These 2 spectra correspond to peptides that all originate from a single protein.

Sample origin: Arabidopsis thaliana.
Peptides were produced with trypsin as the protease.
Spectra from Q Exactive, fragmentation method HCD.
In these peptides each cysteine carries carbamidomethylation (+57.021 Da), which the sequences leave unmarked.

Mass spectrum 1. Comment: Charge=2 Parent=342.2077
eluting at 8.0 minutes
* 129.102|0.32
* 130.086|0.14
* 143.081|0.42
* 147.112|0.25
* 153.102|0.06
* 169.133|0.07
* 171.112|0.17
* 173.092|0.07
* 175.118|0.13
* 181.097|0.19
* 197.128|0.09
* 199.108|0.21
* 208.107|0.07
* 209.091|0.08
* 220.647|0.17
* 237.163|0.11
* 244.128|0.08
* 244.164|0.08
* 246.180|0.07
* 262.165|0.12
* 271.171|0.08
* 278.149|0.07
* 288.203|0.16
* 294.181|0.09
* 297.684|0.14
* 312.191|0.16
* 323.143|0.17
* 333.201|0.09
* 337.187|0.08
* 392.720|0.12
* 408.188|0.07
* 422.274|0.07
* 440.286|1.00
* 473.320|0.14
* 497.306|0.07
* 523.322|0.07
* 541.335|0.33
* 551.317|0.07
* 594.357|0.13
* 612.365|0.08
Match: AATPPVK, firm
Explained peaks:
mz,ion
147.11,y1
246.18,y2
440.29,y4
220.65,y4++
541.34,y5
271.17,y5++
612.37,y6
143.08,b2
244.13,b3
129.10,y1-H2O
130.09,y1-NH3
422.27,y4-H2O
523.32,y5-H2O
262.17,y5-H2O++
594.36,y6-H2O
297.68,y6-H2O++
333.20,p-H2O++
169.13,int(PV-CO)
171.11,int(TP-CO)
173.09,int(AT)
181.10,int(TP-H2O)
197.13,int(PV)
199.11,int(TP)
294.18,int(PPV)

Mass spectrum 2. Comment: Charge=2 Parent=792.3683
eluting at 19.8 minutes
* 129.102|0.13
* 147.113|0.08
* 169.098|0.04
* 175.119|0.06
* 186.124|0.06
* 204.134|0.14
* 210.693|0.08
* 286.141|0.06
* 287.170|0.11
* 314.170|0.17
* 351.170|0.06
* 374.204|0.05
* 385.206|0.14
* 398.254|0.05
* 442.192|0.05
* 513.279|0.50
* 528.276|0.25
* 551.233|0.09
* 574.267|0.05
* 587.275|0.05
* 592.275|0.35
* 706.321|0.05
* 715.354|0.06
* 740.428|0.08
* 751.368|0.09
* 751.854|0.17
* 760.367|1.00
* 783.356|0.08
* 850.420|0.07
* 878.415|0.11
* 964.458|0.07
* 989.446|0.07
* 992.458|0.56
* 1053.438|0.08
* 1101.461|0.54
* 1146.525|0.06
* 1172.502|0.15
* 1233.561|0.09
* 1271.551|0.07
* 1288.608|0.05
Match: RLQDW[Oxidation]YNPGSM[Oxidation]GK, good
Explained peaks:
mz,ion
147.11,y1
204.13,y2
351.17,y3
592.28,y6
706.32,y7
398.25,b3
513.28,b4
715.35,b5
878.42,b6
992.46,b7
1146.53,b9
1233.56,b10
129.10,y1-H2O
186.12,y2-H2O
287.17,y3-CH4SO
374.20,y4-CH4SO
528.28,y6-CH4SO
574.27,y6-H2O
1053.44,y9-H2O
850.42,a6
964.46,a7
760.37,p-CH4SO++
783.36,p-H2O++

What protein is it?
Photosystem I chlorophyll a/b-binding protein 3-1, chloroplastic (LHCA3, Q9SY97).

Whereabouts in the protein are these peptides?
AATPPVK (42-48), RLQDWYNPGSMGK (170-182).

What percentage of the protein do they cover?
The peptides cover 20 of the 273 residues, i.e. 7%.